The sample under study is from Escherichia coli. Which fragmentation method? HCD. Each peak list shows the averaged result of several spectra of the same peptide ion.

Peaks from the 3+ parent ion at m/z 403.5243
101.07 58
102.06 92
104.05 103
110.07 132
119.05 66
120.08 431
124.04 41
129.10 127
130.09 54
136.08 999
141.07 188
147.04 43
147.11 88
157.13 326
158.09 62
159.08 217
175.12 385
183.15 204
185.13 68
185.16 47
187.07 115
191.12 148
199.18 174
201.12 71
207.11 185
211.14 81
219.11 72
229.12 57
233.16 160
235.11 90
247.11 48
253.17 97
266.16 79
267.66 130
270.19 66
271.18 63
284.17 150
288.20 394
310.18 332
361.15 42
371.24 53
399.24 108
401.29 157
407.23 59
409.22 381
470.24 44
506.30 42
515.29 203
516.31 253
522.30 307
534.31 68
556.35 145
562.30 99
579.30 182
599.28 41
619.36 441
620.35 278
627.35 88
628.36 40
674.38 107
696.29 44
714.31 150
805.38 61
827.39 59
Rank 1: YAFIDEADHK - 99%
Theoretical neutral mass: 1207.5510 Da; Matched intensity: 29%; Bonds covered: 7 of 9; Protein match: Putative lipoprotein AcfD homolog (yghJ, P0CK95); Location: 835-844; Protein's organism: Escherichia coli; Order taken from the database: Y1-A2, A7-D8
Marked peaks:
| m/z | ion |
|---|---|
| 136.08 | immonium Y |
| 120.08 | immonium F |
| 207.11 | a2 |
| 284.17 | y2 |
| 714.31 | y6 |
| 110.07 | immonium H |
| 129.10 | y1-H2O |
| 102.06 | immonium E |
| 235.11 | b2 |
| 147.11 | y1 |
| 266.16 | y2-H2O |
| 827.39 | y7 |
| 130.09 | y1-NH3 |
| 696.29 | y6-H2O |
| 470.24 | y4 |
| 599.28 | y5 |